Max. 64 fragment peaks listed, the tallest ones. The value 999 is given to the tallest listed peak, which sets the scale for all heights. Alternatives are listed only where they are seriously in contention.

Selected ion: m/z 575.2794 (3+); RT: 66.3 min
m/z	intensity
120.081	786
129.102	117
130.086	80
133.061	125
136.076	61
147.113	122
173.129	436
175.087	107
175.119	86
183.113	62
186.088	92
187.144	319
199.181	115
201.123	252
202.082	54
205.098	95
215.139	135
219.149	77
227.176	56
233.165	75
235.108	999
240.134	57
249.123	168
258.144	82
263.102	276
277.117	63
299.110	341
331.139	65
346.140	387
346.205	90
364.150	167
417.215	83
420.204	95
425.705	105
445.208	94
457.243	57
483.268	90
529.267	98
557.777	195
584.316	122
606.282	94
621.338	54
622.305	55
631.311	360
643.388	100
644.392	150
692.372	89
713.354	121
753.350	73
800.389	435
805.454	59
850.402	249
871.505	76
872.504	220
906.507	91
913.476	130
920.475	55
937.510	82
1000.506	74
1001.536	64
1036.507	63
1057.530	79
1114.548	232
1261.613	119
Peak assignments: {"120.081": "imm. F", "129.102": "y1-H2O", "130.086": "y1-NH3", "147.113": "y1", "173.129": "int(TV-CO)", "183.113": "int(TV-H2O)", "201.123": "int(TV)", "202.082": "int(GGS)", "205.098": "int(FG)", "235.108": "a2", "249.123": "int(FT)", "258.144": "y2-NH3", "263.102": "b2", "346.140": "b3-H2O", "346.205": "y3", "364.150": "b3", "445.208": "b4-H2O", "457.243": "y8++", "483.268": "y4", "529.267": "y10++", "557.777": "y11++", "584.316": "y5", "622.305": "y12-H2O++", "631.311": "y12++", "713.354": "y6", "800.389": "y7", "913.476": "y8", "1000.506": "y9", "1057.530": "y10", "1114.548": "y11", "1261.613": "y12"}
Candidate sequences: {"DFTVFGGSLSETHAQK": "99%"}
Modified residues: none; Elemental formula: C76H114N20O26; Explained intensity: 64%; Bond coverage: 13 of 15; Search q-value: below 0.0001; Measured neutral mass: 1722.816 Da

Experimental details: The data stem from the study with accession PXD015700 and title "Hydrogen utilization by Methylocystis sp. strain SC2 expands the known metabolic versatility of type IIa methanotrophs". The sample is from Methylocystis hydrogenophila. The sample: strain: SC2; material: cells. Cleavage enzyme: trypsin. The instrument used was Q Exactive.